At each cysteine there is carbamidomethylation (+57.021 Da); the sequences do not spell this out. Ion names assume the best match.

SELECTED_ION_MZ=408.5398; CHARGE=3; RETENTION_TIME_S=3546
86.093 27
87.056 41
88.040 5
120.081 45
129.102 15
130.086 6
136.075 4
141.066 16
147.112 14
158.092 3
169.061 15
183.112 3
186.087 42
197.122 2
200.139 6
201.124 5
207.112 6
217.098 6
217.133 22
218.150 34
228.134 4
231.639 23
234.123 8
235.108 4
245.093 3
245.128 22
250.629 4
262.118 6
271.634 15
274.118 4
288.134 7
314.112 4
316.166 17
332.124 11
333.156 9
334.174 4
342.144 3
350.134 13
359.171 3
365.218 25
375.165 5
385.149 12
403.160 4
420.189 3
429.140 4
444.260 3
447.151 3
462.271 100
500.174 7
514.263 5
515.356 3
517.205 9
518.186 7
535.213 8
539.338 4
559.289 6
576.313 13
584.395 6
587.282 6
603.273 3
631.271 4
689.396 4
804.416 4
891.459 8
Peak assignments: imm. N at 87.056 | imm. D at 88.040 | imm. F at 120.081 | y1-18 at 129.102 | y1-17 at 130.086 | y1 at 147.112 | a2 at 158.092 | b2-17 at 169.061 | y3^2 at 183.112 | b2 at 186.087 | y2-18 at 200.139 | y2-17 at 201.124 | int(FS-28) at 207.112 | int(FS-18) at 217.098 | int(PF-28) at 217.133 | y2 at 218.150 | int(LN) at 228.134 | y4^2 at 231.639 | int(NF-28) at 234.123 | int(FS) at 235.108 | int(PF) at 245.128 | int(NF) at 262.118 | int(PFA) at 316.166 | int(FSD-18) at 332.124 | b3 at 333.156 | int(FSD) at 350.134 | int(NPF) at 359.171 | y3 at 365.218 | b4-17 at 403.160 | b4 at 420.189 | y4-18 at 444.260 | y4 at 462.271 | b5-18 at 517.205 | b5-17 at 518.186 | b5 at 535.213 | y5-17 at 559.289 | y5 at 576.313 | b6-17 at 631.271 | y6 at 689.396 | y8 at 891.459
Candidate: ANFSDLNPFAK
How sure: 0.99
Alternatives: none found
Molecular formula: C56H82N14O17; Calculated mass: 1222.5982 Da; Error: -0.5 ppm; Share of listed intensity explained: 79%; Bonds covered: 9 of 10; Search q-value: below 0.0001; Neutral mass: 1222.598 Da; Residues the ladder does not order: A1-N2

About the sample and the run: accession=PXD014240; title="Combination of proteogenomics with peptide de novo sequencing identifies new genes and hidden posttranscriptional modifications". The sample was prepared from Sordaria macrospora. The sample: strain: R19027 (wild type); genotype: wild type; genome: PRJNA391581; material: mycelium; time: 7 days; medium: BMM liquid medium; method: trypsin digestion, pH 8. Digest: trypsin.